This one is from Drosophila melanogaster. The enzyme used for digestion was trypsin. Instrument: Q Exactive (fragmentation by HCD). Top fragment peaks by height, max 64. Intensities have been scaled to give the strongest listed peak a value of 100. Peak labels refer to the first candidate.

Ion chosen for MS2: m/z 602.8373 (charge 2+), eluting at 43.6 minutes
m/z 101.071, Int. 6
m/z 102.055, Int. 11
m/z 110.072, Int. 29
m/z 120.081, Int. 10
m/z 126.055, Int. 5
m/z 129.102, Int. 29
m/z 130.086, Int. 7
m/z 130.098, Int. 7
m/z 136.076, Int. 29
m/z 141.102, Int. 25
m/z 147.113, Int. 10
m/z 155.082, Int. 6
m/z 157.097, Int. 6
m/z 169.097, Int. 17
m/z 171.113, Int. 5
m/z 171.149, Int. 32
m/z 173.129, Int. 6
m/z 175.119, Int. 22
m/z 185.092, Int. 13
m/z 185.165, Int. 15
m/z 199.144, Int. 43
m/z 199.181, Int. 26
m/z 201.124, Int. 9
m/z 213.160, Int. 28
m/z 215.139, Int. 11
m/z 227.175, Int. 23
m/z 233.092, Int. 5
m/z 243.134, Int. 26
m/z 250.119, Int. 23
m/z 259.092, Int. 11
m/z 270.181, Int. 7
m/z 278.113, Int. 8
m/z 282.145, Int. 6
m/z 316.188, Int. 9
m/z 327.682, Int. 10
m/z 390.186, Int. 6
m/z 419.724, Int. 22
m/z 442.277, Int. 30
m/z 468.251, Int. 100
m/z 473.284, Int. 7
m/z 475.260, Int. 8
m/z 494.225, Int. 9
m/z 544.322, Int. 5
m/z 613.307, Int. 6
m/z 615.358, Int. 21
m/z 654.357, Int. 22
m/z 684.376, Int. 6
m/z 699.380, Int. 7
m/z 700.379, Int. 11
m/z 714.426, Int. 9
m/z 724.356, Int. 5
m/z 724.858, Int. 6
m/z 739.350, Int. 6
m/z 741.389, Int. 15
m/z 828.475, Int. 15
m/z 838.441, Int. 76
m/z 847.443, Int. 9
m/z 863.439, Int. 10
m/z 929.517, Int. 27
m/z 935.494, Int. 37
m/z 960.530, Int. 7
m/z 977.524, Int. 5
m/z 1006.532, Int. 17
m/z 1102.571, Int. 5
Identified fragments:
m/z 141.102: int AP-CO
m/z 155.082: int GP
m/z 157.097: int PS-CO
m/z 169.097: int AP
m/z 171.113: int VA
m/z 171.149: a2+
m/z 175.119: y1+
m/z 185.092: int PS
m/z 199.144: b2+
m/z 270.181: b3+
m/z 282.145: int PPS
m/z 327.682: y6++
m/z 419.724: y8++
m/z 442.277: y4+
m/z 468.251: y9++
m/z 494.225: int PPSPD
m/z 654.357: y6+
m/z 724.356: y7-NH3+
m/z 741.389: y7+
m/z 838.441: y8+
m/z 935.494: y9+
m/z 1006.532: y10+
Candidates:
1. VVAPPSPDLGPR - 99%
Modifications: none | Elemental formula: C54H89N15O16 | Monoisotopic mass: 1203.6612 Da | Precursor error: -0.9 ppm | Matched intensity: 50% | Bond coverage: 7 of 11 | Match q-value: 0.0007 | Organism: Drosophila melanogaster | Neutral mass: 1203.660 Da | Order not shown by the fragments: P7-D8, L9-P11